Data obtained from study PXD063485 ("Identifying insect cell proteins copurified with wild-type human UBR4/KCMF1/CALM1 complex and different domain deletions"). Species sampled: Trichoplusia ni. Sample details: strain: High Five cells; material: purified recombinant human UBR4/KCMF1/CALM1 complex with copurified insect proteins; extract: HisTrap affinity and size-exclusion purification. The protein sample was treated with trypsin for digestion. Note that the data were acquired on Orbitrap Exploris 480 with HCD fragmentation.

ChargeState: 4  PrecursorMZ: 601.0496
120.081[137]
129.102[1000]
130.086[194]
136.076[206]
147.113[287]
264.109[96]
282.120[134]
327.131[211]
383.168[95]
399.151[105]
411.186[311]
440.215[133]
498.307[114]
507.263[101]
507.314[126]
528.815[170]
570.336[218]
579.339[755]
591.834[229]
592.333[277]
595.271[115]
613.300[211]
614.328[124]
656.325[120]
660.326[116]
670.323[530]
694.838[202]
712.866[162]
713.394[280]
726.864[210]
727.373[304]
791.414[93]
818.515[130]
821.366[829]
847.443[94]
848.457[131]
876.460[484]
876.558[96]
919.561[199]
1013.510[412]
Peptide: GERSAIVYHPDNLKPEGDFEK
Chance of being right: 0.99
Elemental formula: C106H161N29O35; Calculated mass: 2400.1710 Da; Mass error: -0.7 ppm; Intensity explained: 65%; Source protein: Titin isoform X1 (LOC113495447, A0A7E5VNR1); Measured neutral mass: 2400.169 Da; Residues whose order the peaks leave open: G1-I6, P10-D11, P15-E16, G17-D18, F19-E20
Assignments: 120.08 [imm. F], 129.10 [y1-H2O], 130.09 [y1-NH3], 136.08 [imm. Y], 147.11 [y1], 327.13 [internal PDN], 399.15 [internal PEGD], 411.19 [y7^2+], 440.22 [internal PDNL], 507.26 [b9^2+], 595.27 [y5], 613.30 [b11^2+], 614.33 [b6], 660.33 [b18^3+], 670.32 [b12^2+], 694.84 [y12^2+], 713.39 [b7], 726.86 [b13^2+], 821.37 [y7], 848.46 [a8], 876.46 [b8], 1013.51 [b9]